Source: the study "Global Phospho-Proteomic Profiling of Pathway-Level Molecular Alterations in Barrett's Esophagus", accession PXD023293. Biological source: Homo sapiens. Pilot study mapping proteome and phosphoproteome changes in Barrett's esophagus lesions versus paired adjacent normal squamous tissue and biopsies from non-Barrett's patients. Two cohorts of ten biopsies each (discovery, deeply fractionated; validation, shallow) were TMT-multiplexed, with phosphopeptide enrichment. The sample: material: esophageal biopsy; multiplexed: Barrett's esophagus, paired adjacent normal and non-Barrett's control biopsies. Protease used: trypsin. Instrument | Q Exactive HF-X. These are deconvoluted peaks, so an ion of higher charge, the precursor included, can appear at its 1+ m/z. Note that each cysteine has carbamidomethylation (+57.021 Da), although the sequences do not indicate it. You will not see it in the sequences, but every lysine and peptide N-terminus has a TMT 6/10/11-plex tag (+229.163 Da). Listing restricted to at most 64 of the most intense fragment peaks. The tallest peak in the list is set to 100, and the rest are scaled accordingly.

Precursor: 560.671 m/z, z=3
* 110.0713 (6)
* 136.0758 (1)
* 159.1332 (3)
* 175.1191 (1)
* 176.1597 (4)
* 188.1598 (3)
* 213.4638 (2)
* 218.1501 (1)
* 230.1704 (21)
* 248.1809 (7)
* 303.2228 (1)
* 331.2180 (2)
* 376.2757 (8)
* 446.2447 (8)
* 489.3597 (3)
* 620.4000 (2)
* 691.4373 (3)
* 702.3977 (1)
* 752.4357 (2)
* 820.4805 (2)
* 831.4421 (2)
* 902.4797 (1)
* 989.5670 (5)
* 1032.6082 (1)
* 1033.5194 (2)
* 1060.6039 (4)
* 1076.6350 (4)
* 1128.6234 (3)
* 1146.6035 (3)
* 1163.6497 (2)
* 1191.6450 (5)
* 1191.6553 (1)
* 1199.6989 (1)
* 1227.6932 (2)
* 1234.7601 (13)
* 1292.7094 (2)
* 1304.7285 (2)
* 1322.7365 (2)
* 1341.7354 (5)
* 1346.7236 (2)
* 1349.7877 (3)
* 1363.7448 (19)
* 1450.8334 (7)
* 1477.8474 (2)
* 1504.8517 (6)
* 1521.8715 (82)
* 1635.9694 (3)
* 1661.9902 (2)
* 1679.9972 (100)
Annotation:
intact tag 230.1704
a1 303.2228
b1 331.2180
y1 376.2757
b2 446.2447
y2 489.3597
y3 620.4000
y4 691.4373
y5 820.4805
b5 989.5670
a6 1032.6082
b6 1060.6039
a7 1163.6497
b7 1191.6450
y7 1234.7601
b8 1304.7285
y8 1349.7877
precursor 1679.9972
First choice: TDGKEAMLK - confident, 99%
Mods: only the fixed ones
Calculated mass: 1678.9896 Da
Share of listed intensity explained: 50%
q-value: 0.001
Species: Homo sapiens
Stretches of unproven order: G3-K4